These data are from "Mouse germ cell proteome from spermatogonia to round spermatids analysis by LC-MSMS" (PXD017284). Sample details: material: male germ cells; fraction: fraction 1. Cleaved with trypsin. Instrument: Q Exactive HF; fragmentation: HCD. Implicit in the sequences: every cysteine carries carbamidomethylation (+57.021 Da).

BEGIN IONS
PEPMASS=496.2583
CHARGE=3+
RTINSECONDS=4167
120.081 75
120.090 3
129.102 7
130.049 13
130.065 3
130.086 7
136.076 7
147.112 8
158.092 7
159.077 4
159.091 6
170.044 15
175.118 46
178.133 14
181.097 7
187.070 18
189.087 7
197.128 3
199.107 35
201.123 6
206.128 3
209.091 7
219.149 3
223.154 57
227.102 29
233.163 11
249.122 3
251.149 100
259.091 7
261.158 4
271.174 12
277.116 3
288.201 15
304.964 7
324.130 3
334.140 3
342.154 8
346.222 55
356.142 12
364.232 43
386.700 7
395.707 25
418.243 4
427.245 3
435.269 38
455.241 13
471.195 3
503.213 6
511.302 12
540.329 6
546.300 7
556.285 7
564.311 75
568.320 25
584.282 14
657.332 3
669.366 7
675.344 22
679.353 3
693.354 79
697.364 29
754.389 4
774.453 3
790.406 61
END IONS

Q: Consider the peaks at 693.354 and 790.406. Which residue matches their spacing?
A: A difference of 97.052 is observed; it matches proline (P), residue mass 97.053.

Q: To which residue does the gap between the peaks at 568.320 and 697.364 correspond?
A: Taking the difference yields 129.044, in agreement with glutamate (E), residue mass 129.043.

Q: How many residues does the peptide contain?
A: A total of 12 residues.

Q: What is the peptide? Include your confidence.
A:
1. HLIFGEPEEFIR - 99%

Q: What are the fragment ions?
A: 120.081 -> Imm-F; 158.092 -> y1-NH3; 159.077 -> GE-CO internal; 175.118 -> y1; 187.070 -> GE internal; 199.107 -> EP-CO internal; 209.091 -> EP-H2O internal; 223.154 -> a2; 227.102 -> EP internal; 233.163 -> IF-CO internal; 249.122 -> EF-CO internal; 251.149 -> b2; 259.091 -> EE internal; 261.158 -> IF internal; 271.174 -> y2-NH3; 277.116 -> EF internal; 288.201 -> y2; 334.140 -> FGE internal; 346.222 -> b3-H2O; 356.142 -> EPE internal; 364.232 -> b3; 386.700 -> y6-H2O 2+; 395.707 -> y6 2+; 418.243 -> y3-NH3; 435.269 -> y3; 503.213 -> PEEF internal; 511.302 -> b4; 540.329 -> a5; 546.300 -> y4-H2O; 564.311 -> y4; 568.320 -> b5; 669.366 -> a6; 675.344 -> y5-H2O; 679.353 -> b6-H2O; 693.354 -> y5; 697.364 -> b6; 790.406 -> y6

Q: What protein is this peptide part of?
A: MAGE family member B1 (Mageb1, Q60761), residues 279 to 290; number of other genes with the same peptide: 4.